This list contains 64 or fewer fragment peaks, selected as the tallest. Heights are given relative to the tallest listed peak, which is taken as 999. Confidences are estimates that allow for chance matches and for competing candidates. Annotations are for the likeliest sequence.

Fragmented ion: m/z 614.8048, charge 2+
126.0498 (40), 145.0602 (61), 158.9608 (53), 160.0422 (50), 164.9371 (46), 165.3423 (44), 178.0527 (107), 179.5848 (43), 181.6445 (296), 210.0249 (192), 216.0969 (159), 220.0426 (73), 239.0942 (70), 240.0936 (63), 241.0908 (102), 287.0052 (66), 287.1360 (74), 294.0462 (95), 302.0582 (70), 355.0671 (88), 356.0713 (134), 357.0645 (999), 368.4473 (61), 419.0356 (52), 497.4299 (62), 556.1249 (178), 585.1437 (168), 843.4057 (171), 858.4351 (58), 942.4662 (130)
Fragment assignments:
843.4057  y6
216.0969  b3
942.4662  y7
287.1360  b4
145.0602  b2
Peptide: SGAAVC[Carbamidomethyl]EFFLK
Conf.: 0.90
Modifications: carbamidomethylation on C6
Formula: C56H85N13O16S
Calculated monoisotopic mass: 1227.5958 Da
Error: -0.6 ppm
Organism: Homo sapiens

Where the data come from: Sample: Homo sapiens. The sample: strain: HTR-8/SVneo; material: cell lysate; treatment: anti-HA immunoprecipitation; extract: anti-HA immunoprecipitate, in-gel tryptic digest. Protease: trypsin. Spectra from Orbitrap Eclipse. Fragment peaks have been charge-reduced to 1+ wherever their charge could be determined.